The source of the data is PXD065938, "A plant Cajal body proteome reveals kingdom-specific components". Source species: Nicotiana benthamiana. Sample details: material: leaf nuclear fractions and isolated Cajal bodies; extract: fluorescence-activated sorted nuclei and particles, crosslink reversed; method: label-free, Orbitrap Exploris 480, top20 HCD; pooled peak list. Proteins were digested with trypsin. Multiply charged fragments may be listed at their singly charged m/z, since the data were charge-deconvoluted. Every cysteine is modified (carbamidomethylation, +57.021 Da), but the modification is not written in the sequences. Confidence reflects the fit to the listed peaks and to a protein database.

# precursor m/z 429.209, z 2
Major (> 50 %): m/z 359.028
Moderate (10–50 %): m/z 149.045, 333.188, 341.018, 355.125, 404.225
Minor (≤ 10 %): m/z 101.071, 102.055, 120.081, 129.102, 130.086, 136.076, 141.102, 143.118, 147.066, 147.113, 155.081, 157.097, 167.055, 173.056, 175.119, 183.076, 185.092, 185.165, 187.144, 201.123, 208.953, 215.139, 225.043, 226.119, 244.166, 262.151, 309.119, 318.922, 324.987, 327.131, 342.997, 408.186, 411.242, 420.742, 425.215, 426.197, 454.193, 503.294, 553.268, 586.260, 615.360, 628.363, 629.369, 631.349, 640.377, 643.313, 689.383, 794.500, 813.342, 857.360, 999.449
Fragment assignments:
175.119  y1 +R
333.188  y3 +GT
404.225  y4 +A
503.294  y5 +V
183.076  b2 +(pyro)-QA
355.125  b4 +GD
454.193  b5 +V
155.081  a2
327.131  a4
426.197  a5
101.071  imm. Q
Putative peptide: (pyro)-QAGDVAGTR
Match probability: 98%
Other possibilities: n/a
Modifications: cyclisation to pyroglutamate on the N-terminus
Share of listed intensity explained: 20%
Bond coverage: 5 of 8
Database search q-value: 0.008
Stretches of unproven order: Q1-A2, G3-D4, G7-T8